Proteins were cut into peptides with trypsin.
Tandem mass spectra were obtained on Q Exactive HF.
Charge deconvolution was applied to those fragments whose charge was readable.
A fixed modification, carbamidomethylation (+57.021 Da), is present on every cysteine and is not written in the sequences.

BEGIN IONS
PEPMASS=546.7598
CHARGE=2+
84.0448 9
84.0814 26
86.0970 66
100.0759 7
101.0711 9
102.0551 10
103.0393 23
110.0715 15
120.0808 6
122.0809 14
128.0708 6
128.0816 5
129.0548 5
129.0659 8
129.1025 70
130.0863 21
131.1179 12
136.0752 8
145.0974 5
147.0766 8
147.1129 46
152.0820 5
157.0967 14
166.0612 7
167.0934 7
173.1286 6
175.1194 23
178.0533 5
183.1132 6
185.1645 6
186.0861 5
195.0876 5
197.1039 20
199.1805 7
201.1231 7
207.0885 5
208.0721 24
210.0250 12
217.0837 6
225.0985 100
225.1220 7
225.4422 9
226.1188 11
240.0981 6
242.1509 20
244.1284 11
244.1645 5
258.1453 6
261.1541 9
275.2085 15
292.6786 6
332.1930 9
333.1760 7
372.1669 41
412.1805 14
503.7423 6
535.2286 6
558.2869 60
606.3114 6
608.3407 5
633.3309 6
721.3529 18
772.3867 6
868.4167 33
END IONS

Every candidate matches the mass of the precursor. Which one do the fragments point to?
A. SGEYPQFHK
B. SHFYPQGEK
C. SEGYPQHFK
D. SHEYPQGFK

Best fit: B
For the b and y ions, the match counts are 1 for A, 8 for B, 2 for C and 3 for D.

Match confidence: firm, 99%
Peak labels:
mz,ion
225.0985,b2
129.1025,y1-H2O
558.2869,y5
147.1129,y1
372.1669,b3
868.4167,y7
84.0814,imm K-NH3
130.0863,y1-NH3
197.1039,a2
721.3529,y6
110.0715,imm H
412.1805,int PQGE
226.1188,int PQ
102.0551,imm E
84.0448,imm E-H2O
101.0711,imm Q
136.0752,imm Y
333.1760,y3
535.2286,b4
258.1453,y2-H2O
120.0808,imm F
186.0861,int QG
207.0885,b2-H2O